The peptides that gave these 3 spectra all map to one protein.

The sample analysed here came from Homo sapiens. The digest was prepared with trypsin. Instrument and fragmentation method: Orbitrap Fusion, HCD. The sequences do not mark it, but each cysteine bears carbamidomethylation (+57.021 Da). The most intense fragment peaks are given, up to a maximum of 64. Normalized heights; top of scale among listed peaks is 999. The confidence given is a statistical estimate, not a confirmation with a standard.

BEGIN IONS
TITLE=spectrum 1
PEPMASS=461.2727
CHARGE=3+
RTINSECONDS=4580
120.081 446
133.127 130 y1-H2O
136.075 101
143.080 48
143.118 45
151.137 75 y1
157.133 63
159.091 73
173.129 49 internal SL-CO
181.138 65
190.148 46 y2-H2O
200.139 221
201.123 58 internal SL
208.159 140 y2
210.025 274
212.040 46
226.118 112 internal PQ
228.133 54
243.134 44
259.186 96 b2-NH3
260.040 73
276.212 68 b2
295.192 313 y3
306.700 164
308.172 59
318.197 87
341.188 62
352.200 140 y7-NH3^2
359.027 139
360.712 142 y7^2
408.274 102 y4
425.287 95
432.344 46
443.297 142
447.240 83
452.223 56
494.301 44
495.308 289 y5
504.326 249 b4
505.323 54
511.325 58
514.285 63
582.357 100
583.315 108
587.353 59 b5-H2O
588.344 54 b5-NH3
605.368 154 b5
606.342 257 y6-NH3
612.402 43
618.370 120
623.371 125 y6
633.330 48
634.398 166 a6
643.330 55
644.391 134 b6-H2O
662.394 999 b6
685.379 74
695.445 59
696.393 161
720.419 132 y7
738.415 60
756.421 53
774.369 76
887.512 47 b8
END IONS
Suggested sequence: LR[Label:13C(6)]LDTGPQSLSGK[Label:2H(4)]
ID confidence: almost certain, 99%
Runners-up: nothing close

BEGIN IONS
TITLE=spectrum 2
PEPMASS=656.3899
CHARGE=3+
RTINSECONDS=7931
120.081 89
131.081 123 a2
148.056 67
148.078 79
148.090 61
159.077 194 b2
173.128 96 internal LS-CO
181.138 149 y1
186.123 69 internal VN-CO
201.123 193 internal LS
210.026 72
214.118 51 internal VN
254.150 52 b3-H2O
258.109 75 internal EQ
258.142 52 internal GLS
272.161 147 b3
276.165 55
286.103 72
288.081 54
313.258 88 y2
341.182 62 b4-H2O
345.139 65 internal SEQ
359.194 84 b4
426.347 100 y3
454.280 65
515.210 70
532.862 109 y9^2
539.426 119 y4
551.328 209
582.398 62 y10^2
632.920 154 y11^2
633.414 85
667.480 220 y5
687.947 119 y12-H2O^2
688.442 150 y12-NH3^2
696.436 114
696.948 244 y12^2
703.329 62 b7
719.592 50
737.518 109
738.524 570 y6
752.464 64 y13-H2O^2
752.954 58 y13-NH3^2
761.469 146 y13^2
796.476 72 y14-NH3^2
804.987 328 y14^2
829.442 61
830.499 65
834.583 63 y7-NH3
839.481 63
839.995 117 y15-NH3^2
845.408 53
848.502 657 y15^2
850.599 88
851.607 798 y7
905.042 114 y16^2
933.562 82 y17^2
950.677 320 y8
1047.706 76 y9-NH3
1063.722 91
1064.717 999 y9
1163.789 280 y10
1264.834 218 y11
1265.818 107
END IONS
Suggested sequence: TGLSSEQTVNVLAQILK[Label:2H(4)]R[Label:13C(6)]
ID confidence: almost certain, 99%
Runners-up: nothing close

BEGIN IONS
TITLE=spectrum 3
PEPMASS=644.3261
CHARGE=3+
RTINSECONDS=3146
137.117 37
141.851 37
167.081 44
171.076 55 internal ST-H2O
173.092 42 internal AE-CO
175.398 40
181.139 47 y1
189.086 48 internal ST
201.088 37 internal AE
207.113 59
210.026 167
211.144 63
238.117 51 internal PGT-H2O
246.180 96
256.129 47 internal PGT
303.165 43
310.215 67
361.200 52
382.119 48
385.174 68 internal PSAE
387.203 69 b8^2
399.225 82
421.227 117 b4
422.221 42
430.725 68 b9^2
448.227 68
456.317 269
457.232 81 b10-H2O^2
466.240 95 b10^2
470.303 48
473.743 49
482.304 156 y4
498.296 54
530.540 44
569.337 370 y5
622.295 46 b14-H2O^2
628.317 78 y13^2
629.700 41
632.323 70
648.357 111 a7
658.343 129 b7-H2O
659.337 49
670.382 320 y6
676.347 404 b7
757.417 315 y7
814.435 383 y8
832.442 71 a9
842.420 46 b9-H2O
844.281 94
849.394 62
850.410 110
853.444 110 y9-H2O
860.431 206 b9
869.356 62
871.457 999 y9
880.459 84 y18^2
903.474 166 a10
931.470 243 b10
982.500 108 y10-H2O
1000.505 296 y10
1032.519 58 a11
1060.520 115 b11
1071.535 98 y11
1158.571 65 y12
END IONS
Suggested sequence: GNSR[Label:13C(6)]PGTPSAEGGSTSSTLR[Label:13C(6)]
ID confidence: almost certain, 99%
Runners-up: nothing close

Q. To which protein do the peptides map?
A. General transcription factor IIF subunit 1 (GTF2F1, P35269).

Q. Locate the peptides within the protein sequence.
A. GNSRPGTPSAEGGSTSSTLR (383-402), LRLDTGPQSLSGK (423-435), TGLSSEQTVNVLAQILKR (482-499).

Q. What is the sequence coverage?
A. The protein has 517 residues and they cover 51 of them (10%).